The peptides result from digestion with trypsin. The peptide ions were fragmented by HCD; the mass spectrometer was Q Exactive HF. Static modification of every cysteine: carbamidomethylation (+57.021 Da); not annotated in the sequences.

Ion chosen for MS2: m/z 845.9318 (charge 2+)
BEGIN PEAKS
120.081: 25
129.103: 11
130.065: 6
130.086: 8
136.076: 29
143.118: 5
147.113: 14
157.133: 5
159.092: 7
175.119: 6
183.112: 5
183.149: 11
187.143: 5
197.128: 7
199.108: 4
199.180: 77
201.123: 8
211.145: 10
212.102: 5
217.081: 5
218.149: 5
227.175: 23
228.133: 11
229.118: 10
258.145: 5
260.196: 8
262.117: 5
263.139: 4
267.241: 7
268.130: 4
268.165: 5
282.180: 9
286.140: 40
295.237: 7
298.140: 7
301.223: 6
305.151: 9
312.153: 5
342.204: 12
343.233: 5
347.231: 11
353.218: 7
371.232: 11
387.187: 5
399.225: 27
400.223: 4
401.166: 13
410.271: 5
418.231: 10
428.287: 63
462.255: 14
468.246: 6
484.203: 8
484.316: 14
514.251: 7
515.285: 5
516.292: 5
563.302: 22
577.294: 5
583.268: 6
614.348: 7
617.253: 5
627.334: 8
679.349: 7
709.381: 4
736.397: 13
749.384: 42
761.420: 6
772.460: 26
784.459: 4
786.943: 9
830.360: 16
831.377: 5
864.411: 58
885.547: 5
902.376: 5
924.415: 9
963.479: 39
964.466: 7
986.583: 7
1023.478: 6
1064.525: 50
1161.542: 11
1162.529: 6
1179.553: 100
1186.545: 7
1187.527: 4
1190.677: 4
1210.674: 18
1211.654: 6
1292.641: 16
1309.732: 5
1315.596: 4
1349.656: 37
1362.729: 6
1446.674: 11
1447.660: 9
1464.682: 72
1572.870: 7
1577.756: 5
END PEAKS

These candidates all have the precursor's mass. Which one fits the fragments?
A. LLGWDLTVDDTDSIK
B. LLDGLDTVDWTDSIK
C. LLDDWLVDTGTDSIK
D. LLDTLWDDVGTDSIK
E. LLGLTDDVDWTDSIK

Selected: B, LLDGLDTVDWTDSIK. Matched b and y ions per candidate: 8 for A, 18 for B, 11 for C, 10 for D and 11 for E.

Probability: 99%
Matched peaks: 129.10 -> y1-H2O; 130.09 -> y1-NH3; 147.11 -> y1; 159.09 -> Imm-W; 183.11 -> TV-H2O internal; 199.18 -> a2; 201.12 -> TV internal; 217.08 -> DT internal; 227.18 -> b2; 229.12 -> LD internal; 260.20 -> y2; 286.14 -> LDG internal; 342.20 -> b3; 347.23 -> y3; 387.19 -> GLDT internal; 399.23 -> b4; 401.17 -> DGLD internal; 462.26 -> y4; 563.30 -> y5; 627.33 -> b6; 749.38 -> y6; 864.41 -> y7; 963.48 -> y8; 1064.53 -> y9; 1161.54 -> y10-H2O; 1162.53 -> y10-NH3; 1179.55 -> y10; 1292.64 -> y11; 1349.66 -> y12; 1446.67 -> y13-H2O; 1447.66 -> y13-NH3; 1464.68 -> y13; 1577.76 -> y14